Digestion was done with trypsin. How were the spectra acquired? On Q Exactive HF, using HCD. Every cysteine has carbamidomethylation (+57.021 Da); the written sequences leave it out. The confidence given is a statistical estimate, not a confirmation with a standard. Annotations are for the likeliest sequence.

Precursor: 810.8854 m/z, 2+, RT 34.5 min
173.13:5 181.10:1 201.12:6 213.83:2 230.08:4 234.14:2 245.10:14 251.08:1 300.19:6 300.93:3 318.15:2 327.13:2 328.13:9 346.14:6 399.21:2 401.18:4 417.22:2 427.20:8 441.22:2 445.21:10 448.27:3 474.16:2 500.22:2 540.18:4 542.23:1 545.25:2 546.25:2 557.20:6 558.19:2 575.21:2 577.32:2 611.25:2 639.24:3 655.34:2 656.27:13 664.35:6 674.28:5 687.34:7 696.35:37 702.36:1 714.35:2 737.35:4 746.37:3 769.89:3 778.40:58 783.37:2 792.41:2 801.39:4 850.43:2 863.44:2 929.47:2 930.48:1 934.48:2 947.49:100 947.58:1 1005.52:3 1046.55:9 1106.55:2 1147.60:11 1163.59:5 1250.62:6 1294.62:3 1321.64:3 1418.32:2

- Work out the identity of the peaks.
  234.14 y(2)
448.27 y(3)
577.32 y(4)
737.35 y(5)
850.43 y(6)
947.49 y(7)
1046.55 y(8)
1147.60 y(9)
696.35 y(11)^2+
230.08 b(2)
327.13 b(3)
474.16 b(4)
575.21 b(5)
674.28 b(6)
929.47 y(7)-18
664.35 y(11)-64^2+
687.34 y(11)-18^2+
557.20 b(5)-18
656.27 b(6)-18
173.13 internal TV-28
201.12 internal TV
245.10 internal PM(ox)
328.13 internal PM(ox)T-18
346.14 internal PM(ox)T
445.21 internal PM(ox)TV
500.22 internal PLCE
655.34 internal PM(ox)TVPL
714.35 internal PLCEK(hib)
801.39 internal PLCEK(hib)S

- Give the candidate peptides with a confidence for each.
  DNPM(ox)TVPLCEK(hib)SK (0.90)

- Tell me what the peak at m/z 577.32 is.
  m/z 577.32 represents y(4), namely the last 4 residues (EKSK), charge 1+.

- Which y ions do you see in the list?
  y2, y3, y4, y5, y6, y7, y8, y9 and y11.